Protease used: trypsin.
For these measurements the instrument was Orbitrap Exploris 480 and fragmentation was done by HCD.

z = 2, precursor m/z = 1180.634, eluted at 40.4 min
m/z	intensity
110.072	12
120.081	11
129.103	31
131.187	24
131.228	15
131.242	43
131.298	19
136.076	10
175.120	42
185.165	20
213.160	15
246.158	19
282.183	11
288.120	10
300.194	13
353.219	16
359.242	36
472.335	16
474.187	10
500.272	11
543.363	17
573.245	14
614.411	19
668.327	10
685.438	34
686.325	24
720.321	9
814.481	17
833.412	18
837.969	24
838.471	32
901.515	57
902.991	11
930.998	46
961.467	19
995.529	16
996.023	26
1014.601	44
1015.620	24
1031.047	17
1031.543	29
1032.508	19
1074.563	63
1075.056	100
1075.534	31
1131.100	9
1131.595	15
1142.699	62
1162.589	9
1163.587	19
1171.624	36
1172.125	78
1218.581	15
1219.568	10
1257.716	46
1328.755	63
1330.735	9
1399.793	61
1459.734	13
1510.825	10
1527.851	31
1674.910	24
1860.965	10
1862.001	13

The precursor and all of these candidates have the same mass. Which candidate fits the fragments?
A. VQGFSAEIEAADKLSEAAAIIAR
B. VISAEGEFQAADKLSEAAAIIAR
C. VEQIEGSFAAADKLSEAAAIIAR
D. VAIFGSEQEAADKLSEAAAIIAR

B, VISAEGEFQAADKLSEAAAIIAR. A count of matched b and y ions gives 17 for A, 30 for B, 17 for C and 17 for D.

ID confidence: very high, 99%
Fragment assignments: imm F at 120.081; y1 at 175.120; a2 at 185.165; b2 at 213.160; y2 at 246.158; b3-H2O at 282.183; internal SAE at 288.120; b3 at 300.194; b4-H2O at 353.219; y3 at 359.242; b5 at 500.272; y5 at 543.363; b7-H2O at 668.327; y7 at 685.438; b7 at 686.325; y8 at 814.481; b8 at 833.412; y16²⁺ at 837.969; y16²⁺ 13C at 838.471; y9 at 901.515; y18²⁺ at 930.998; b9 at 961.467; y19²⁺ at 995.529; y19²⁺ 13C at 996.023; y10 at 1014.601; y20²⁺ at 1031.047; y20²⁺ 13C at 1031.543; b10 at 1032.508; y21²⁺ at 1074.563; y21²⁺ 13C at 1075.056; y22²⁺ at 1131.100; y22²⁺ 13C at 1131.595; y11 at 1142.699; precursor-H2O²⁺ at 1171.624; precursor-NH3²⁺ at 1172.125; b12 at 1218.581; y12 at 1257.716; y13 at 1328.755; y14 at 1399.793; b14 at 1459.734; y15-NH3 at 1510.825; y15 at 1527.851; y16 at 1674.910; y18 at 1860.965